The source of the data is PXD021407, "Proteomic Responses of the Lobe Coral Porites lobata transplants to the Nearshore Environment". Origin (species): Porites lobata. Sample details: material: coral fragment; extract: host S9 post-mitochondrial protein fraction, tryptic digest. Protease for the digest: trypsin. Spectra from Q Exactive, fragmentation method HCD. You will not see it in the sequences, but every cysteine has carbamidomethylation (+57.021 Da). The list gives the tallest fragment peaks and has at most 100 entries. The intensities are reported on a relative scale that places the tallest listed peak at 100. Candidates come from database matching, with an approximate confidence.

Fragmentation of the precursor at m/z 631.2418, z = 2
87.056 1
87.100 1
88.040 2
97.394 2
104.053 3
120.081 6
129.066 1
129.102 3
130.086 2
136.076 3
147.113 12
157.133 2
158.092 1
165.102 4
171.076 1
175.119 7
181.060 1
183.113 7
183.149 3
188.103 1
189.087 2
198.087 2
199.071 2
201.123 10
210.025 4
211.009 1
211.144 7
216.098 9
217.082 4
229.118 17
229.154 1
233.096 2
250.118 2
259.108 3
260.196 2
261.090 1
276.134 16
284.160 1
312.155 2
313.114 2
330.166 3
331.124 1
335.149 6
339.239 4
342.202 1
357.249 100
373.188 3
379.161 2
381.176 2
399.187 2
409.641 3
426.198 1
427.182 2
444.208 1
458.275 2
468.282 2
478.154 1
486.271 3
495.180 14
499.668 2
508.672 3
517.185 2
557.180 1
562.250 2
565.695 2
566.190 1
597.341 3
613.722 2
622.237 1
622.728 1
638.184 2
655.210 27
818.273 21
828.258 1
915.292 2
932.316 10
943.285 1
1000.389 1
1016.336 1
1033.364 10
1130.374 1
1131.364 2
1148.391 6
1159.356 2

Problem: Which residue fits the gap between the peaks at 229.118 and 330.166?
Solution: A difference of 101.048 is observed; it matches threonine (T), residue mass 101.048.

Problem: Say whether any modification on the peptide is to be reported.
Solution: No, none to report.

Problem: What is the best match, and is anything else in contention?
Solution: LDTNYCCCR - 99%

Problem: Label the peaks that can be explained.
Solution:
imm N	87.06
imm D	88.04
imm Y	136.08
y1-NH3	158.09
y1	175.12
a2	201.12
b2	229.12
b3-H2O	312.16
internal DTN-H2O	313.11
b3	330.17
internal DTN	331.12
y2	335.15
internal TNY	379.16
y5^2+	409.64
b4-H2O	426.20
b4-NH3	427.18
b4	444.21
y3-NH3	478.15
y3	495.18
y7-NH3^2+	508.67
y7^2+	517.19
y8-H2O^2+	565.70
y8-NH3^2+	566.19
precursor-H2O^2+	622.24
precursor-NH3^2+	622.73
y4-NH3	638.18
y4	655.21
y5	818.27
y6-NH3	915.29
y6	932.32
y7-NH3	1016.34
y7	1033.36
y8-H2O	1130.37
y8-NH3	1131.36
y8	1148.39